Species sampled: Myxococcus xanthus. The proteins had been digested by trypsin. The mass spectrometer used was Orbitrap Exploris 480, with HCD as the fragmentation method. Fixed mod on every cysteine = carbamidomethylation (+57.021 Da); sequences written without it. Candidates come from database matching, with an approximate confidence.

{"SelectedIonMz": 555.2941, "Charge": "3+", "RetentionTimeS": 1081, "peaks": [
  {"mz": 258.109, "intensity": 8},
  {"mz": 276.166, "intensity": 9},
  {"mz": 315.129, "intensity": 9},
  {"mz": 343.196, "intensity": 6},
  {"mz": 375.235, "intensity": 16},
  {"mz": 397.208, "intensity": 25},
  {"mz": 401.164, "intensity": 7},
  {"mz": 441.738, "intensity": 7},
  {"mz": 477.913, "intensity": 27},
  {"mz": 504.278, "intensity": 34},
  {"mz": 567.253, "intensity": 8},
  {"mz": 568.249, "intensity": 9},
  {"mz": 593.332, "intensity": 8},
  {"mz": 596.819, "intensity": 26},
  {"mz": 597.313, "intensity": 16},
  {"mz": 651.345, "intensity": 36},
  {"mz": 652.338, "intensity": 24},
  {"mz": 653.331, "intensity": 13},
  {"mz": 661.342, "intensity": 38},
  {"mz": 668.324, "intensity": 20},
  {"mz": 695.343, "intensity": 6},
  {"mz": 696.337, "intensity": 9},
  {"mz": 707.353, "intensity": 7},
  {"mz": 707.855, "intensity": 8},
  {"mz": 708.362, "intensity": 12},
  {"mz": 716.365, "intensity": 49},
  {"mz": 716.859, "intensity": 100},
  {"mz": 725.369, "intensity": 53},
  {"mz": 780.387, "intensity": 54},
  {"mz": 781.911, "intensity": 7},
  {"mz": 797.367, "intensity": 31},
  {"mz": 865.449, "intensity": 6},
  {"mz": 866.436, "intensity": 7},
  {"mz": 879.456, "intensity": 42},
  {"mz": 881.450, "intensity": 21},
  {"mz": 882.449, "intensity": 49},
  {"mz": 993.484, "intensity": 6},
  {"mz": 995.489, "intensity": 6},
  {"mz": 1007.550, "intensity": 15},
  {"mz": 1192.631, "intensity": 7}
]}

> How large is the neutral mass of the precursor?
1662.860 Da, found by subtracting 1.00728 from the m/z and multiplying the difference by 3.

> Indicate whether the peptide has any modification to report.
No modifications to list.

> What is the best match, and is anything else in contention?
1. TLQEGQKVEFEVTR: near certain

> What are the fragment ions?
716.859 = y12-NH3++, 780.387 = y6, 725.369 = y12++, 716.365 = y12-H2O++, 879.456 = y7, 661.342 = y11++, 651.345 = y5, 504.278 = y4, 596.819 = y10++, 652.338 = y11-H2O++, 375.235 = y3, 1007.550 = y8, 315.129 = int(QEG), 276.166 = y2, 258.109 = int(QE), 781.911 = y13++, 1192.631 = y10, 343.196 = b3
Probably mixed in: EAAEPAVEPVP, charge 2, m/z 554.78; its peaks: 401.164 = b4, 668.324 = b7, 797.367 = b8, 993.484 = b10